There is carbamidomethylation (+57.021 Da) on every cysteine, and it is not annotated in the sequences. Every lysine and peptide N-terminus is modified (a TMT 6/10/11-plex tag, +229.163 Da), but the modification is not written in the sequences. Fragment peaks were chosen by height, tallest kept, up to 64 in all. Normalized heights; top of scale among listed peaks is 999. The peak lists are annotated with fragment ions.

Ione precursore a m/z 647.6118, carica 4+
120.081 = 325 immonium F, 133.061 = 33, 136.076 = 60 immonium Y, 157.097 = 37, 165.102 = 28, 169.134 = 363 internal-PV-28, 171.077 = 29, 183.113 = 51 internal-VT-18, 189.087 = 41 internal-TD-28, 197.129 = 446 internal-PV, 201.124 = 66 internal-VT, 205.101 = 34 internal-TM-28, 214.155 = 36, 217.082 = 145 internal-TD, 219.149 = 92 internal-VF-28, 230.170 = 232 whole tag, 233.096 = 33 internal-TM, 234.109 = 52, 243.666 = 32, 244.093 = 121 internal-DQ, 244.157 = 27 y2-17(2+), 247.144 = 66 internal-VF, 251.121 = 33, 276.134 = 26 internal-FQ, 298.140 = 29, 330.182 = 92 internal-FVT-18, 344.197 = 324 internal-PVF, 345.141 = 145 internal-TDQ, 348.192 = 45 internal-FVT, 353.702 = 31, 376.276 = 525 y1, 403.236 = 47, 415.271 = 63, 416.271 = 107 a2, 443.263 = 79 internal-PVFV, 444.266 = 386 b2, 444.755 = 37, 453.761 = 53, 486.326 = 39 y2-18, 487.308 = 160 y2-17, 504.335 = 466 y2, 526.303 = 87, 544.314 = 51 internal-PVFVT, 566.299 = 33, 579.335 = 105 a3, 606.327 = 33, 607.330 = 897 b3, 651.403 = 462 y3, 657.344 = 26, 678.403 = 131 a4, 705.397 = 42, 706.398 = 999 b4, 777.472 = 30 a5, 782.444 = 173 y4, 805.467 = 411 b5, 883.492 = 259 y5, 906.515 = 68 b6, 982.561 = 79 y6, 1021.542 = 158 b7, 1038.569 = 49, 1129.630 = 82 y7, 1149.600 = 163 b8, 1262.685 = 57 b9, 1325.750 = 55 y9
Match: DVYVVTDQIPVFVTMFQK (prob. 99%)
PTMs: only the fixed ones | Calculated monoisotopic mass: 2586.4173 Da | Backbone bonds with an ion: 15 of 17 | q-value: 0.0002 | Protein match: Transmembrane glycoprotein NMB (GPNMB, Q14956) | Location: 228-245 | Taxon: Homo sapiens | Measured neutral mass: 2586.418 Da

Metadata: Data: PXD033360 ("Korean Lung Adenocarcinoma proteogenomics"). Biological source: Homo sapiens. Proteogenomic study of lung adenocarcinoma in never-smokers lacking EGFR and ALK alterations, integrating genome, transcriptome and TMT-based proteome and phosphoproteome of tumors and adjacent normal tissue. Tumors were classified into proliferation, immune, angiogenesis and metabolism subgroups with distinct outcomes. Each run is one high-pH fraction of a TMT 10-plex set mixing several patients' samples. Conditions of this sample: material: lung tissue; clinical group: never-smoker lung adenocarcinoma without EGFR or ALK alteration; extract: tryptic peptides, high-pH reversed-phase fraction, global proteome; fraction: 19. The digestion used trypsin. Fragmentation was carried out by HCD, with Q Exactive as the instrument.